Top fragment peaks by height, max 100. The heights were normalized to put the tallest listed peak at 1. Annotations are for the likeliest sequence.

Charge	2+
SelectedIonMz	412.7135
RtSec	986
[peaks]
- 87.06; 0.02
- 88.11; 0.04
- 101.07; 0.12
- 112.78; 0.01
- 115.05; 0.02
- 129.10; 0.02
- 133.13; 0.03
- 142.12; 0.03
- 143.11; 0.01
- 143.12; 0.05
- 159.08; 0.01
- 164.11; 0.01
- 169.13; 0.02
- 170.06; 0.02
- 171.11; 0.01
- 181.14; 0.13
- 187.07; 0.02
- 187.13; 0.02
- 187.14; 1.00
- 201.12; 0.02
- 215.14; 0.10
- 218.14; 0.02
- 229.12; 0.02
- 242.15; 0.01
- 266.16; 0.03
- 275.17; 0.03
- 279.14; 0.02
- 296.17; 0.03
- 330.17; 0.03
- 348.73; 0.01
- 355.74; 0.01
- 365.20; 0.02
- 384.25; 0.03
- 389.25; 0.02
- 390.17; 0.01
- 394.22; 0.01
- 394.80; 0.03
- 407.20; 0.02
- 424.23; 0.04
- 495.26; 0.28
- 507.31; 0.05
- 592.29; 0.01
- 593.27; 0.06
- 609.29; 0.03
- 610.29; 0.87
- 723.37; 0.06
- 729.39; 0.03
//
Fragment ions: 181.14 [y1], 296.17 [y2], 424.23 [y3], 495.26 [y4], 610.29 [y5], 723.37 [y6], 215.14 [b2], 330.17 [b3], 164.11 [y1-17], 279.14 [y2-17], 407.20 [y3-17], 593.27 [y5-17], 187.14 [a2], 159.08 [DA-28 internal], 187.07 [DA internal], 201.12 [LD-28 internal], 229.12 [LD internal], 101.07 [immonium Q]
ID: TLDAQDR(+6.02) - 99%
Calculated mass: 823.4131 Da
Error: -0.8 ppm
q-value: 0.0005
Protein match: 182 kDa tankyrase-1-binding protein (TNKS1BP1, Q9C0C2)
Position in protein: 969-975
Taxon: Homo sapiens
Precursor neutral mass: 823.412 Da
Residues the ladder does not order: none

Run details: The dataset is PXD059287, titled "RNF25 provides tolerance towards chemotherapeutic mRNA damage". Sample origin: Homo sapiens. SILAC HAP1 lysates (RIPA, 500 mM NaCl, sonication) pooled 1:1:1, acetone precipitated, trypsin digested; diGly antibody or TiO2 enrichment, SCX fractionation, StageTips; nanoLC C18 55 cm, DDA top15 HCD on Orbitrap. For digestion, trypsin was used. Peptides were fragmented with HCD and the spectra were recorded on Q Exactive Plus.